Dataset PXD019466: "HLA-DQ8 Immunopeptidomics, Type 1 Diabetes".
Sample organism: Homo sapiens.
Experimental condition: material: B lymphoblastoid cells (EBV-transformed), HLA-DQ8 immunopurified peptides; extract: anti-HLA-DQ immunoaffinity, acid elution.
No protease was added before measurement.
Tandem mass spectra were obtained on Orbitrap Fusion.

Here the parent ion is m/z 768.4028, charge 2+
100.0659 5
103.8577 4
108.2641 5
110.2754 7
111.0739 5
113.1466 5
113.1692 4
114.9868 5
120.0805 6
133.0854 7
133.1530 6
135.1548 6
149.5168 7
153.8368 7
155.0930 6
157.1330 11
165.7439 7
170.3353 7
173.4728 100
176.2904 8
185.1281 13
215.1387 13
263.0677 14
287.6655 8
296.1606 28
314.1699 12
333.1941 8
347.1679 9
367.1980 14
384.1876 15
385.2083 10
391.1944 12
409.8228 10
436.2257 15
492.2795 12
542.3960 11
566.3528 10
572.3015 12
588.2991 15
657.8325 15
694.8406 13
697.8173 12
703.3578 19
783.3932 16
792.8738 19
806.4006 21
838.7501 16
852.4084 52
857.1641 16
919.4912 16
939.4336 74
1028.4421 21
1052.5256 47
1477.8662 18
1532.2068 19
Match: EIAAVISPELEHLD (prob. 0.90)
Formula: C68H110N16O24
Calculated monoisotopic mass: 1534.7879 Da
Bonds covered: 6 of 13
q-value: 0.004
Protein match: E3 ubiquitin-protein ligase RNF213 (RNF213, Q63HN8)
Location: 4680-4693
Neutral mass: 1534.791 Da
Marked peaks:
215.1387: a2
296.1606: b3-H2O
314.1699: b3
367.1980: b4-H2O
384.1876: y3
385.2083: b4
852.4084: y7
939.4336: y8
1052.5256: y9